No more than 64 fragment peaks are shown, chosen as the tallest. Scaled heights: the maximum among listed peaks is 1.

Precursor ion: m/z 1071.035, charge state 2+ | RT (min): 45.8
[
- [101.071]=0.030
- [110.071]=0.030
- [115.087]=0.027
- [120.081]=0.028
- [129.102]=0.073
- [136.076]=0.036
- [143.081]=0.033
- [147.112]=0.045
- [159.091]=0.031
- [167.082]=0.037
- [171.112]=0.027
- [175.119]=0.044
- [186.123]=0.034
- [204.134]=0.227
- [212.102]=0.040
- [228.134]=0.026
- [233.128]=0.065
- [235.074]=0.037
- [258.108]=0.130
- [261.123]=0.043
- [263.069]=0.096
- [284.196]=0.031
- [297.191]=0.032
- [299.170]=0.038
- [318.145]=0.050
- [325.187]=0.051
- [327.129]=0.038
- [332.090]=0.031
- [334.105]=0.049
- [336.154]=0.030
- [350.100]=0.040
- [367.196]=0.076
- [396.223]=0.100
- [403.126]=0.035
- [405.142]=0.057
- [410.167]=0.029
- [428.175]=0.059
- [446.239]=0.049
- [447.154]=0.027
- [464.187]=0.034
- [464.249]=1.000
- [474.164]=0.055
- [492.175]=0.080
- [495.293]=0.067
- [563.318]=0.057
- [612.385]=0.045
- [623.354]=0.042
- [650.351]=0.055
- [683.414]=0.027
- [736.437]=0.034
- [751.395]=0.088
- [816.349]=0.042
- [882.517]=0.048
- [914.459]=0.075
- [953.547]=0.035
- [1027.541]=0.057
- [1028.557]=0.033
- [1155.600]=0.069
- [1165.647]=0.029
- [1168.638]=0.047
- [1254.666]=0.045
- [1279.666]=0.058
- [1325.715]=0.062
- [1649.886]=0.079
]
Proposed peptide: AADM[+15.9949]SPGGLAVQLYTSVPYGK
Estimated confidence: confident
Modified residues: oxidation on M4
Calculated mass: 2140.0511 Da
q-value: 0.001
Precursor neutral mass: 2140.055 Da
Specificity: one end was not made by the enzyme
Fragment annotation:
[
- [101.071]=0.030 <immonium Q>
- [110.071]=0.030 <unknown>
- [115.087]=0.027 <a2>
- [120.081]=0.028 <unknown>
- [129.102]=0.073 <y1-H2O>
- [136.076]=0.036 <immonium Y>
- [143.081]=0.033 <b2>
- [147.112]=0.045 <y1>
- [159.091]=0.031 <unknown>
- [167.082]=0.037 <unknown>
- [171.112]=0.027 <int GL>
- [175.119]=0.044 <unknown>
- [186.123]=0.034 <y2-H2O>
- [204.134]=0.227 <y2>
- [212.102]=0.040 <int PGG>
- [228.134]=0.026 <int VQ>
- [233.128]=0.065 <int PY-CO>
- [235.074]=0.037 <int M[+15.9949]S>
- [258.108]=0.130 <b3>
- [261.123]=0.043 <int PY>
- [263.069]=0.096 <int DM[+15.9949]>
- [284.196]=0.031 <int LAV>
- [297.191]=0.032 <unknown>
- [299.170]=0.038 <int AVQ>
- [318.145]=0.050 <int PYG>
- [325.187]=0.051 <int PGGL>
- [327.129]=0.038 <unknown>
- [332.090]=0.031 <int DM[+15.9949]S-H2O>
- [334.105]=0.049 <int ADM[+15.9949]>
- [336.154]=0.030 <unknown>
- [350.100]=0.040 <int DM[+15.9949]S>
- [367.196]=0.076 <y3>
- [396.223]=0.100 <int PGGLA>
- [403.126]=0.035 <unknown>
- [405.142]=0.057 <b4>
- [410.167]=0.029 <unknown>
- [428.175]=0.059 <b5-CH4SO>
- [446.239]=0.049 <y4-H2O>
- [447.154]=0.027 <int DM[+15.9949]SP>
- [464.187]=0.034 <unknown>
- [464.249]=1.000 <y4>
- [474.164]=0.055 <b5-H2O>
- [492.175]=0.080 <b5>
- [495.293]=0.067 <int PGGLAV>
- [563.318]=0.057 <y5>
- [612.385]=0.045 <unknown>
- [623.354]=0.042 <unknown>
- [650.351]=0.055 <y6>
- [683.414]=0.027 <unknown>
- [736.437]=0.034 <unknown>
- [751.395]=0.088 <y7>
- [816.349]=0.042 <b9>
- [882.517]=0.048 <unknown>
- [914.459]=0.075 <y8>
- [953.547]=0.035 <unknown>
- [1027.541]=0.057 <y9>
- [1028.557]=0.033 <unknown>
- [1155.600]=0.069 <y10>
- [1165.647]=0.029 <unknown>
- [1168.638]=0.047 <unknown>
- [1254.666]=0.045 <y11>
- [1279.666]=0.058 <unknown>
- [1325.715]=0.062 <y12>
- [1649.886]=0.079 <y16>
]

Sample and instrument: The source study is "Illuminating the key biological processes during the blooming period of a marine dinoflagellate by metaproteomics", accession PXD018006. Sample source (organism): Prorocentrum donghaiense. Trypsin digestion, Strata-X C18 desalting, high-pH reversed-phase fractionation into 10 fractions, each analysed twice by nano-LC-MS/MS on a Q Exactive HF, data-dependent top-30 acquisition, label-free. Conditions of this sample: material: cells (field phytoplankton); setting: coastal sea, dinoflagellate bloom area; extract: tryptic peptides, high-pH reversed-phase fraction. Enzyme: trypsin. Fragmentation was carried out by HCD, with Q Exactive HF as the instrument.